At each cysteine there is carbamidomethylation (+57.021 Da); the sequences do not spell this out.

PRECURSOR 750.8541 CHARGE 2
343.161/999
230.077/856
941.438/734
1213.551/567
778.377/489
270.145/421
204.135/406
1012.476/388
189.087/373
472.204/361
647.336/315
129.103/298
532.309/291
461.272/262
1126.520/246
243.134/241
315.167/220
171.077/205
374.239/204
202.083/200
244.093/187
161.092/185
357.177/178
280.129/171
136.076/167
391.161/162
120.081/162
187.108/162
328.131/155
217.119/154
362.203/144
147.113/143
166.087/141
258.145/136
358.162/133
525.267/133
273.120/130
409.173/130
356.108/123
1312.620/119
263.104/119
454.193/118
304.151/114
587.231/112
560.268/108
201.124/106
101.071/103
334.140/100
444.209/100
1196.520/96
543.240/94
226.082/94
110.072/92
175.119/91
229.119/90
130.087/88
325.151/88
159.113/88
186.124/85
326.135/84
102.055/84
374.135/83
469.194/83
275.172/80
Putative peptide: TSVSNAYMDASGIGK [0.99]
PTMs: none; Elemental formula: C62H101N17O24S; Mass error: +0.7 ppm; Bond coverage: 12 of 14; Precursor neutral mass: 1499.694 Da; Order taken from the database: T1-S2, G12-I13
Marked peaks: [(941.438, "y9"), (1213.551, "y12"), (778.377, "y8"), (270.145, "b3-18"), (204.135, "y2"), (1012.476, "y10"), (189.087, "b2"), (472.204, "b5-17"), (647.336, "y7"), (129.103, "y1-18"), (532.309, "y6"), (461.272, "y5"), (1126.520, "y11"), (315.167, "y7-18^2"), (171.077, "b2-18"), (374.239, "y4"), (202.083, "internal SN"), (161.092, "a2"), (357.177, "b4-18"), (136.076, "Imm-Y"), (187.108, "y2-17"), (147.113, "y1"), (258.145, "internal SGI"), (273.120, "internal SNA"), (1312.620, "y13"), (560.268, "b6"), (1196.520, "y12-17"), (543.240, "b6-17"), (130.087, "y1-17"), (186.124, "y2-18")]

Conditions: Origin (species): Actinia fragacea. Sample conditions: extract: SDT buffer protein extract, trypsin digest. Digestion was done with trypsin. Fragmentation: HCD; instrument: Q Exactive HF.